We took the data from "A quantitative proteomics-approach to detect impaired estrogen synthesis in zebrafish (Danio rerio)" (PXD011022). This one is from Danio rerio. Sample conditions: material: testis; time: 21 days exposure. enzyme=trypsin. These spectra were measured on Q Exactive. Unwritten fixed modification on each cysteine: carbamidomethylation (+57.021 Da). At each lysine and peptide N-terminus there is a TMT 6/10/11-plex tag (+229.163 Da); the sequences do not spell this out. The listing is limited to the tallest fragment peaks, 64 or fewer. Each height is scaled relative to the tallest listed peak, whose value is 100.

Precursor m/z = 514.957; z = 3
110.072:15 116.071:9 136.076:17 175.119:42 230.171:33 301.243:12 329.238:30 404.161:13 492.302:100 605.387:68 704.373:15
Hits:
  VYIPHGLIMDR (0.99)
Monoisotopic mass: 1541.8591 Da | Bond coverage: 5 of 10 | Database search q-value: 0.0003 | Taxon: Danio rerio | Neutral mass: 1541.849 Da
Labelled peaks: imm H 110.072 | imm Y 136.076 | y1 175.119 | cleaved tag 230.171 | a1 301.243 | b1 329.238 | y3-NH3 404.161 | b2 492.302 | b3 605.387 | y6 704.373